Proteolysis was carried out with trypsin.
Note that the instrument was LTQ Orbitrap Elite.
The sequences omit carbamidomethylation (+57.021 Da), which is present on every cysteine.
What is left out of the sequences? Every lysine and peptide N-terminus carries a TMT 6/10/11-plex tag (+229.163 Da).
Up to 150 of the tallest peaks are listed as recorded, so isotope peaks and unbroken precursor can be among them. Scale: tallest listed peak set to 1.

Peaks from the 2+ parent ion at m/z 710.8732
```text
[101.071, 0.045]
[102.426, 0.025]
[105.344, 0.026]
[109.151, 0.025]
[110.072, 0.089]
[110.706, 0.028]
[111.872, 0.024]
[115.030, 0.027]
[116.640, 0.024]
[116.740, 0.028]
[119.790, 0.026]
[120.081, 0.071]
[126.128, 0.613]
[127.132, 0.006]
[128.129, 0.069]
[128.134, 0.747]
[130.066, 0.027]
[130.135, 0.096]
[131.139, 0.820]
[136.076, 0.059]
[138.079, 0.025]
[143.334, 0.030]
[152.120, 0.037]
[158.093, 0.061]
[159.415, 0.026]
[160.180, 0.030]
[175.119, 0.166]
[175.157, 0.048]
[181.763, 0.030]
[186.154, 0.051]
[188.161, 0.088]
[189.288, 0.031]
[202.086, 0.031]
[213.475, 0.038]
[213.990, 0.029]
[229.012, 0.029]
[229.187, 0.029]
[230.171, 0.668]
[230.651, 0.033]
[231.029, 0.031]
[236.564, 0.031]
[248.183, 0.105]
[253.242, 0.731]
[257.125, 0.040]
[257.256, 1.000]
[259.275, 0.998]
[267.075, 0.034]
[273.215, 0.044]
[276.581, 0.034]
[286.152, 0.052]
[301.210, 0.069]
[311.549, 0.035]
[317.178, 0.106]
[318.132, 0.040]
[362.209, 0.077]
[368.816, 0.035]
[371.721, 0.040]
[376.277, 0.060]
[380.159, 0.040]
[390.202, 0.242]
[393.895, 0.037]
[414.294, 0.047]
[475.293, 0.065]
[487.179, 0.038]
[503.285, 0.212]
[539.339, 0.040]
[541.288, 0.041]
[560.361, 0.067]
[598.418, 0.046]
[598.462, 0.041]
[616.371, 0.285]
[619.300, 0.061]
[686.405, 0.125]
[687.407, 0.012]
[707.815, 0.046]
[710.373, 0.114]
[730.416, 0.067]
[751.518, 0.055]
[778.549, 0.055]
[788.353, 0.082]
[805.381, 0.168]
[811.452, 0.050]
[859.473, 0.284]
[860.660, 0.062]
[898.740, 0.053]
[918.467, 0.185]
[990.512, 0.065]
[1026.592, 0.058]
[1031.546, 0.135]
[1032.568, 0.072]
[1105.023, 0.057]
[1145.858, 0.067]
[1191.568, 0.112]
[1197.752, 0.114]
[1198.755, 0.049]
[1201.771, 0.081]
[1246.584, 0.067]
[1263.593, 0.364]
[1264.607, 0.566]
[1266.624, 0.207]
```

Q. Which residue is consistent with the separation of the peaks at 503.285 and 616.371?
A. The gap is 113.086, which matches leucine or isoleucine (L/I), residue mass 113.084.

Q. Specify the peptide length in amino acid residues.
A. It has 9 residues.

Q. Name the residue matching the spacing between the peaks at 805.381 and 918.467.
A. The match is leucine or isoleucine (L/I): gap 113.086, residue mass 113.084.

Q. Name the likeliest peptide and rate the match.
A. CIIWGMQQR (secure)

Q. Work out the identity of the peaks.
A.
m/z 101.071: immonium Q
m/z 126.128: tag reporter
m/z 127.132: tag reporter
m/z 128.129: tag reporter
m/z 128.134: tag reporter
m/z 130.135: tag reporter
m/z 131.139: tag reporter
m/z 158.093: y1-NH3
m/z 175.119: y1
m/z 230.171: intact tag
m/z 286.152: y2-NH3
m/z 362.209: a1
m/z 390.202: b1
m/z 475.293: a2
m/z 503.285: b2
m/z 616.371: b3
m/z 619.300: y5
m/z 788.353: y6-NH3
m/z 805.381: y6
m/z 859.473: b5
m/z 918.467: y7
m/z 990.512: b6
m/z 1031.546: y8

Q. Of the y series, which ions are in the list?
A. y1, y5, y6, y7 and y8.

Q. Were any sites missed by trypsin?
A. No missed cleavages.

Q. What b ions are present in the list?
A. b1, b2, b3, b5 and b6.

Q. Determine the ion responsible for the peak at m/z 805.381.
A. m/z 805.381 is identified as y6, representing the last 6 residues (WGMQQR), charge 1+.